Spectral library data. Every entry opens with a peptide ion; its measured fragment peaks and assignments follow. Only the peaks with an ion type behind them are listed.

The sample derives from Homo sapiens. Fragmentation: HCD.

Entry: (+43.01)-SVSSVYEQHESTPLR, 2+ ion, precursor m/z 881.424
mz:131.045 int:104 b1 | mz:136.076 int:192 immonium Y | mz:159.113 int:243 VS-CO internal | mz:175.119 int:515 y1 | mz:187.107 int:227 VS internal
mz:212.103 int:928 b2-H2O | mz:230.113 int:458 b2 | mz:256.129 int:307 VSS-H2O internal | mz:274.139 int:167 VSS internal | mz:289.154 int:44 a3
mz:293.112 int:137 YE internal | mz:299.135 int:342 b3-H2O | mz:317.146 int:189 b3 | mz:368.230 int:113 y3-NH3 | mz:385.254 int:459 y3
mz:386.166 int:638 b4-H2O | mz:404.179 int:44 b4 | mz:420.224 int:38 y7++ | mz:475.247 int:50 y8-H2O++ | mz:475.740 int:64 y8-NH3++
mz:485.236 int:297 b5-H2O | mz:486.305 int:133 y4 | mz:573.334 int:457 y5 | mz:630.304 int:233 y10++ | mz:702.378 int:449 y6
mz:723.356 int:43 y12++ | mz:723.857 int:58 y12++ M+1 | mz:766.870 int:50 y13++ | mz:839.436 int:678 y7 | mz:949.487 int:48 y8-H2O
mz:950.473 int:139 y8-NH3 | mz:967.496 int:474 y8 | mz:1078.525 int:124 y9-H2O | mz:1096.529 int:479 y9 | mz:1242.579 int:107 y10-NH3
mz:1259.602 int:832 y10 | mz:1260.604 int:1000 y10 M+1 | mz:1358.656 int:164 y11 | mz:1359.669 int:196 y11 M+1 | mz:1445.708 int:248 y12
mz:1515.707 int:50 y13-NH3 | mz:1532.720 int:229 y13
Confidence: confident, 99%

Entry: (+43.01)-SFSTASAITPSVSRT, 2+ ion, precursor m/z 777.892
mz:120.081 int:741 immonium F | mz:159.076 int:46 AS internal | mz:207.113 int:125 FS-CO internal | mz:217.097 int:44 FS-H2O internal | mz:235.107 int:128 FS internal
mz:260.103 int:629 b2-H2O | mz:276.165 int:51 y2 | mz:278.113 int:215 b2 | mz:286.139 int:67 TPS internal | mz:337.151 int:62 a3
mz:347.134 int:387 b3-H2O | mz:363.199 int:157 y3 | mz:365.145 int:158 b3 | mz:448.182 int:568 b4-H2O | mz:466.193 int:64 b4
mz:519.219 int:520 b5-H2O | mz:527.293 int:45 PSVSR internal | mz:537.230 int:79 b5 | mz:606.251 int:188 b6-H2O | mz:628.342 int:74 y6-H2O
mz:629.327 int:179 y6-NH3 | mz:646.351 int:1000 y6 | mz:677.290 int:115 b7-H2O | mz:729.391 int:49 y7-H2O | mz:730.377 int:65 y7-NH3
mz:747.399 int:814 y7 | mz:842.467 int:47 y8-H2O | mz:860.483 int:783 y8 | mz:931.520 int:386 y9 | mz:1000.543 int:60 y10-H2O
mz:1018.552 int:786 y10 | mz:1071.583 int:53 y11-H2O | mz:1089.590 int:385 y11 | mz:1190.636 int:137 y12 | mz:1277.671 int:63 y13
Confidence: confident, 99%

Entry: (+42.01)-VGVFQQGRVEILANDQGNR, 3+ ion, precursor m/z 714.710
mz:120.082 int:513 immonium F | mz:171.115 int:103 a2 | mz:175.121 int:383 y1 | mz:181.099 int:199 b2-H2O | mz:199.110 int:92 b2
mz:346.185 int:286 y3 | mz:352.165 int:260 y6++ | mz:457.224 int:200 y4-NH3 | mz:474.247 int:862 y4 | mz:589.273 int:248 y5
mz:703.322 int:362 y6 | mz:774.358 int:1000 y7 | mz:887.441 int:543 y8 | mz:914.501 int:90 b8 | mz:1000.527 int:232 y9
mz:1129.578 int:256 y10 | mz:1228.641 int:214 y11
Confidence: confident, 99%